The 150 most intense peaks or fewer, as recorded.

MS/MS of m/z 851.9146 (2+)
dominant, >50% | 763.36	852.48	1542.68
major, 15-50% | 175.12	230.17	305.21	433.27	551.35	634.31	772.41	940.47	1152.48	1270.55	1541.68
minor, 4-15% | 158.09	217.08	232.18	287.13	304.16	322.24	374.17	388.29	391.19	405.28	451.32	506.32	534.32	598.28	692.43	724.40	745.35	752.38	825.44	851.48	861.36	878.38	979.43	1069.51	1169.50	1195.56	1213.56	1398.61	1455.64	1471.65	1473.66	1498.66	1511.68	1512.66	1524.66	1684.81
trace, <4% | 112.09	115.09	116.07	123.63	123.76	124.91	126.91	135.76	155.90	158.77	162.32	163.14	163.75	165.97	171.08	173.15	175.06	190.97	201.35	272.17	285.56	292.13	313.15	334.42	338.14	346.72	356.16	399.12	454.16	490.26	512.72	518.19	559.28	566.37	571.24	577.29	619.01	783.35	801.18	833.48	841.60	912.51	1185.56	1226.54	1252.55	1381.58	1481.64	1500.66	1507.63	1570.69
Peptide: [TMTpro]-QTW[Trp->Kynurenin]TDEGSVSER
Confidence: very likely
Mods: a TMTpro tag on the N-terminus and oxidation to kynurenine on W3
Formula: C64[13C]7H112N18[15N]2O28
Monoisotopic mass: 1701.8130 Da
Backbone bonds with an ion: 11 of 11
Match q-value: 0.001
Organism: Mus musculus
Precursor neutral mass: 1701.815 Da
Order taken from the database: none
Peak identities:
  112.09 Imm-R-NH3
  158.09 y1-NH3
  175.12 y1
  217.08 int(TD)
  287.13 y2-NH3
  292.13 int(TW[Trp->Kynurenin])
  304.16 y2
  305.21 intact tag
  374.17 y3-NH3
  391.19 y3
  405.28 a1
  433.27 b1
  490.26 y4
  506.32 a2
  534.32 b2
  559.28 y5-H2O
  577.29 y5
  634.31 y6
  724.40 b3
  745.35 y7-H2O
  763.36 y7
  825.44 b4
  861.36 y8-NH3
  878.38 y8
  940.47 b5
  979.43 y9
  1069.51 b6
  1152.48 y10-NH3
  1169.50 y10
  1185.56 a8
  1195.56 b8-H2O
  1213.56 b8
  1252.55 y11-H2O
  1270.55 y11
  1511.68 b11-NH3

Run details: Organism: Mus musculus. Sample conditions: strain: C57BL/6J; genotype: wild type; mixed in run: ages 6, 15, 24 and 30 months. The digesting enzyme was trypsin. For these measurements the instrument was Orbitrap Fusion Lumos.